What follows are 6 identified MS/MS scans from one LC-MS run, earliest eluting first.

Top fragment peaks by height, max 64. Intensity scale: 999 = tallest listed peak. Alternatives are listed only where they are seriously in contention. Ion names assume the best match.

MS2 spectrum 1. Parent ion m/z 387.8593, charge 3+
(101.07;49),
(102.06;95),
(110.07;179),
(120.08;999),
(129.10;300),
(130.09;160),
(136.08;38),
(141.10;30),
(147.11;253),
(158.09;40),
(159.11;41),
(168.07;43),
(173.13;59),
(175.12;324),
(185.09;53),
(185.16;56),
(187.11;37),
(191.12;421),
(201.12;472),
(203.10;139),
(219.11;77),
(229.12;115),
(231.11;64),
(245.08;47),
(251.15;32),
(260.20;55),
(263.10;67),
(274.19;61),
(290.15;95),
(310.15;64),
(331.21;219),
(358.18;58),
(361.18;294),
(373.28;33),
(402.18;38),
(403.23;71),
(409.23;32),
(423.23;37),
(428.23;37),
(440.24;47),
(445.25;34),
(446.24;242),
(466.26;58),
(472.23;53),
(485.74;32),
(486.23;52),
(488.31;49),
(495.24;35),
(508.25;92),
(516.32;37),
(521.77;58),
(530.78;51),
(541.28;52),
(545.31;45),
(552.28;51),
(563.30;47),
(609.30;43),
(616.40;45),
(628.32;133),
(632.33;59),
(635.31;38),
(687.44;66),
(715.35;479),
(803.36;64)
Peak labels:
y(1) +R	175.12
y(2) +D	290.15
y(3) +A	361.18
y(4) +F	508.25
y(5) +T	609.30
b(3) +ATH	310.15
b(4) +I	423.23
b(5) +E	552.28
y(1)-NH3	158.09
y(8)-H2O²⁺	485.74
y(8)-NH3²⁺	486.23
b(6)-H2O	635.31
imm E	102.06
imm H	110.07
imm F	120.08
Proposed sequence: ATHIETFADR at M+1 (prob. 90%)
Elemental formula: C50H77N15O17 | Share of listed intensity explained: 34%

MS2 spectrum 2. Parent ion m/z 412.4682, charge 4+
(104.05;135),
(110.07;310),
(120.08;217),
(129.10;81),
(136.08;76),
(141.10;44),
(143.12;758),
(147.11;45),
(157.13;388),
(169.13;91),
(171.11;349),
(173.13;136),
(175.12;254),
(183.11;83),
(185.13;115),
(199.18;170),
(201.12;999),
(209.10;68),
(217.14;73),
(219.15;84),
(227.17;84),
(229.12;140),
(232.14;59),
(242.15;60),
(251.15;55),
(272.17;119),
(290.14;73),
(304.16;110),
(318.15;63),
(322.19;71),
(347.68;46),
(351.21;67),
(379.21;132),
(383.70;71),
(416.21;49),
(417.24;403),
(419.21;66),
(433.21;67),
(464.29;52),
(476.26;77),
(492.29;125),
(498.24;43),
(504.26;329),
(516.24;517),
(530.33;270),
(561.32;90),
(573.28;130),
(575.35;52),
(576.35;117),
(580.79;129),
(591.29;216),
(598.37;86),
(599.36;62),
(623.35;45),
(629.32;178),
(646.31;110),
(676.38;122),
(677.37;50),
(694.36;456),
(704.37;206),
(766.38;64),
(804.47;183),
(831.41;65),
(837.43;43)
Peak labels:
y(1) +R	175.12
y(2) +G	232.14
y(4) +HE	498.24
y(6) +PV	694.36
y(6)²⁺	347.68
y(7) +H	831.41
y(7)²⁺	416.21
y(10)²⁺ +DTL	580.79
y(11)²⁺ +M	646.31
b(2) +GL	171.11
b(3) +A	242.15
a(2)	143.12
imm M	104.05
imm H	110.07
Proposed sequence: GLALMDTLHPVHEGR at M+1 (prob. 99%)
Elemental formula: C71H116N22O21S | Share of listed intensity explained: 28%

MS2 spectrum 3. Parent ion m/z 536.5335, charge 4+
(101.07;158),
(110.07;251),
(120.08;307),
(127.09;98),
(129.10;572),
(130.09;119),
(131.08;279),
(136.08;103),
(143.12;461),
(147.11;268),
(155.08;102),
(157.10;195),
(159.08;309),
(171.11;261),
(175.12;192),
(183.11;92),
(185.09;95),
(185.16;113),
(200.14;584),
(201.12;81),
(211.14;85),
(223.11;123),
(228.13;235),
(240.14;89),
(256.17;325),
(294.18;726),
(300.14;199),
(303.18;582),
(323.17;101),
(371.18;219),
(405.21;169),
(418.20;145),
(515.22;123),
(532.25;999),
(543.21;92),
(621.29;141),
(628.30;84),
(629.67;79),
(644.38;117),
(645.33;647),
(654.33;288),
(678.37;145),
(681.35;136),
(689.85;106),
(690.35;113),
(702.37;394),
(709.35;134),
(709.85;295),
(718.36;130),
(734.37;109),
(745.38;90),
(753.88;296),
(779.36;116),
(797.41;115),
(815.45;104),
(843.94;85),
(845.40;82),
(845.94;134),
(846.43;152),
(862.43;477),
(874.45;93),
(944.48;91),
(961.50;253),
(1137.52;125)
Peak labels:
y(1) +K	147.11
y(2) +F	294.18
y(7)	779.36
y(9)²⁺ +FH	532.25
y(15)²⁺	843.94
y(17)³⁺ +SL	629.67
b(2) +TG	159.08
y(1)-H2O	129.10
y(1)-NH3	130.09
a(2)	131.08
a(3)	228.13
imm H	110.07
imm F	120.08
Proposed sequence: TGPSLVLRPSAFHNNAADFK at M+1 (prob. 90%)
Elemental formula: C96H148N28O28 | Share of listed intensity explained: 31%

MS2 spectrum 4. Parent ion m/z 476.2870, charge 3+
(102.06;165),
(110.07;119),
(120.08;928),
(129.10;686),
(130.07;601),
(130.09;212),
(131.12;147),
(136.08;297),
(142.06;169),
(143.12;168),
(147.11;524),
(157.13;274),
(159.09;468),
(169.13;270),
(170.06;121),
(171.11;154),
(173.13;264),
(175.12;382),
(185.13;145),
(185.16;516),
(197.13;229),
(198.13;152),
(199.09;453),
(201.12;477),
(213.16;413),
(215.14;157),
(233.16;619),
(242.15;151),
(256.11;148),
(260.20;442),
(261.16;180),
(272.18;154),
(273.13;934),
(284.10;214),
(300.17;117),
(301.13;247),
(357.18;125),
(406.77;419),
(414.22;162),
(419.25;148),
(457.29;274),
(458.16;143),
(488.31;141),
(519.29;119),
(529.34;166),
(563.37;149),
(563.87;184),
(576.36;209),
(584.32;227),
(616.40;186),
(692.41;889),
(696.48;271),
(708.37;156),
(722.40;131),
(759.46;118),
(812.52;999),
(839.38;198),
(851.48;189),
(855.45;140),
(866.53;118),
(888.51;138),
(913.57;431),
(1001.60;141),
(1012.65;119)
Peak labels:
y(1) +K	147.11
y(2) +L	260.20
y(4) +VE	488.31
y(5) +K	616.40
y(7) +PV	812.52
y(7)²⁺	406.77
y(8) +T	913.57
y(8)²⁺	457.29
y(9) +V	1012.65
y(10)²⁺ +L	563.37
b(2) +NW	301.13
b(3) +L	414.22
y(1)-H2O	129.10
y(1)-NH3	130.09
b(2)-NH3	284.10
a(2)	273.13
imm E	102.06
imm W	159.09
y(10)²⁺ M+1	563.87
Proposed sequence: NWLVTPVKVELK at M+1 (prob. 99%)
Elemental formula: C68H112N16O17 | Share of listed intensity explained: 38%

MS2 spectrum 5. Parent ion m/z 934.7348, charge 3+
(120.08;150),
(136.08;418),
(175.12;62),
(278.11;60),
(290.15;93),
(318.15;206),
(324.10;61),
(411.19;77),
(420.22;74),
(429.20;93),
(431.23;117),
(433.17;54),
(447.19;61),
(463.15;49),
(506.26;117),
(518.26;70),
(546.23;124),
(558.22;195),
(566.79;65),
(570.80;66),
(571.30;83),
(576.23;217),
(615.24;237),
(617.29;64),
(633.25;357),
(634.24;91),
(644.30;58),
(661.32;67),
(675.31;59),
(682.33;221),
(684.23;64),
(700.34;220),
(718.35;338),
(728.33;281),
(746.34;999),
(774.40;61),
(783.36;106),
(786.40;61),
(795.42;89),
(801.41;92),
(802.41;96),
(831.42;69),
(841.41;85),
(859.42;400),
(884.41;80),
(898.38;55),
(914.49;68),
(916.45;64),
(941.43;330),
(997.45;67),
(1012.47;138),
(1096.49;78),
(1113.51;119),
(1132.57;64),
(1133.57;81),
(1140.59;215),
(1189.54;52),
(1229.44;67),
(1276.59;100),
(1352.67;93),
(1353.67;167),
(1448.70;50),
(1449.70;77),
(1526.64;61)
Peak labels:
y(1) +R	175.12
y(4) +ASS	420.22
y(7) +TFD	783.36
y(8) +T	884.41
y(9) +G	941.43
y(10) +A	1012.47
y(11) +T	1113.51
y(12) +Y	1276.59
b(2) +YC[Carbamidomethyl]	324.10
b(6)	684.23
b(11)	1229.44
y(11)-NH3	1096.49
int FDPS	447.19
imm F	120.08
imm Y	136.08
Proposed sequence: YC[Carbamidomethyl]SEGSPEGFDPSLYTAGTTFDASSR (prob. 90%)
Elemental formula: C120H172N30O46S | Share of listed intensity explained: 22%

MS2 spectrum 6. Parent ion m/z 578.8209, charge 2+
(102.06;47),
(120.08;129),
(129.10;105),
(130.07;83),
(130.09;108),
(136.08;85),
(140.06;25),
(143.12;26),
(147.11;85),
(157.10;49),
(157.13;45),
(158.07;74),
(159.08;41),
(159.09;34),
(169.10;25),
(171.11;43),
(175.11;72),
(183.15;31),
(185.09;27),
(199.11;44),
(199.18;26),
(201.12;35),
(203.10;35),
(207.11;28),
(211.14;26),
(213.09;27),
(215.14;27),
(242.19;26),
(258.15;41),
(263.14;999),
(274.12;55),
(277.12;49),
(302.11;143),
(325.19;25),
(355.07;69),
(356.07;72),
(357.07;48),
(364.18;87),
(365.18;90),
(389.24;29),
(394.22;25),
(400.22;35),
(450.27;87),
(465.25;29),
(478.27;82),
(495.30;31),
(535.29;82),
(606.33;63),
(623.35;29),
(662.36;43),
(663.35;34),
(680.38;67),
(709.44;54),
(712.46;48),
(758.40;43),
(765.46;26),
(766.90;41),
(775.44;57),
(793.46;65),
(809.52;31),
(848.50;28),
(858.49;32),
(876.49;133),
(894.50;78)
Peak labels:
y(2) +PF	263.14
y(3) +T	364.18
y(7)	662.36
y(8) +I	775.44
b(3) +QPV	325.19
b(5) +GI	495.30
b(7) +GA	623.35
b(8) +G	680.38
b(9) +I	793.46
b(10) +T	894.50
b(4)-NH3	365.18
b(5)-NH3	478.27
b(6)-NH3	535.29
b(7)-NH3	606.33
b(8)-NH3	663.35
b(10)-H2O	876.49
a(9)	765.46
int VG-CO	129.10
int GI-CO	143.12
int VG	157.10
int GI	171.11
int TP	199.11
int IT	215.14
imm F	120.08
Proposed sequence: QPVGIGAGITPF (prob. 99%)
Elemental formula: C54H85N13O15 | Share of listed intensity explained: 55%

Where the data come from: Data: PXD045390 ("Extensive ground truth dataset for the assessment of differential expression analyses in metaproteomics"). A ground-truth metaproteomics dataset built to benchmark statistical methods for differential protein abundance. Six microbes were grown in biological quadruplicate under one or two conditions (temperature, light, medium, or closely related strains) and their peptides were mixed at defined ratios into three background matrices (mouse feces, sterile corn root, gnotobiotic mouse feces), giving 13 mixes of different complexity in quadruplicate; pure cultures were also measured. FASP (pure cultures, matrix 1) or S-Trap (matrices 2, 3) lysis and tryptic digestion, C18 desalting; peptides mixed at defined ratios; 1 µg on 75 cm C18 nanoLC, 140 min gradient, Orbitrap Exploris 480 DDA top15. Peptides were produced with trypsin as the protease. The peptide ions were fragmented by HCD; the mass spectrometer was Orbitrap Exploris 480.